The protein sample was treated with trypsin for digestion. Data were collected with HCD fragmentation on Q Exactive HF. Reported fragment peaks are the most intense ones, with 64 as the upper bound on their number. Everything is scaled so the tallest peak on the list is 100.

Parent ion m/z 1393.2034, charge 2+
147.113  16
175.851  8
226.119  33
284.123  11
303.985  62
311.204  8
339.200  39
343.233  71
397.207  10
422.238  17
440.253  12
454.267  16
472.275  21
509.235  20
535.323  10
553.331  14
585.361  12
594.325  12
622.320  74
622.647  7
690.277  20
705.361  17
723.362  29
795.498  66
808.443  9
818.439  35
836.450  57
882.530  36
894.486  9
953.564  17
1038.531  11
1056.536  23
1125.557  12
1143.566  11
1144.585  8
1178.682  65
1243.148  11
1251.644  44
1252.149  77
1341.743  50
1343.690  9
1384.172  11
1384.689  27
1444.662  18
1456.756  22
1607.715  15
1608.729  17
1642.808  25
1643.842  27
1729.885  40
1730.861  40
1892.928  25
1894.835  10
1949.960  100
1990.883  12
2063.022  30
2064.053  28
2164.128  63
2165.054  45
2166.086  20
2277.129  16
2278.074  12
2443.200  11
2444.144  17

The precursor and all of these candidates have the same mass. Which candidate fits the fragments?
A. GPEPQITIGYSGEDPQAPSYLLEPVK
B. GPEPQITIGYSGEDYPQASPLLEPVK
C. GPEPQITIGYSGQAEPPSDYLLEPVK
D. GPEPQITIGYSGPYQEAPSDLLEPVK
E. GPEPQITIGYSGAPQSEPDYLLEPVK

The peptide is GPEPQITIGYSGEDYPQASPLLEPVK (B). In terms of matched b and y ions, the counts are 22 for A, 27 for B, 19 for C, 19 for D and 19 for E.

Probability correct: 0.99
Peaks accounted for:
1949.960 → y18
1252.149 → y23^2 iso1
622.320 → b6
343.233 → y3
795.498 → y7
1178.682 → y11
836.450 → b8
1341.743 → y12
1251.644 → y23^2
1729.885 → y16
339.200 → internal PQI
882.530 → y8
818.439 → b8-H2O
226.119 → internal PQ
2063.022 → y19
723.362 → b7
1384.689 → precursor-NH3^2
1892.928 → y17
1642.808 → y15
1056.536 → b10
1456.756 → y13
472.275 → y4
509.235 → b5
1444.662 → b14
953.564 → y9
705.361 → b7-H2O
1608.729 → b15 iso1
454.267 → y4-H2O
147.113 → y1
1607.715 → b15
553.331 → internal PQITI
1990.883 → b19
1125.557 → b11-H2O
440.253 → internal PQIT
594.325 → a6
585.361 → y5
1038.531 → b10-H2O
284.123 → b3
2443.200 → b23
1143.566 → b11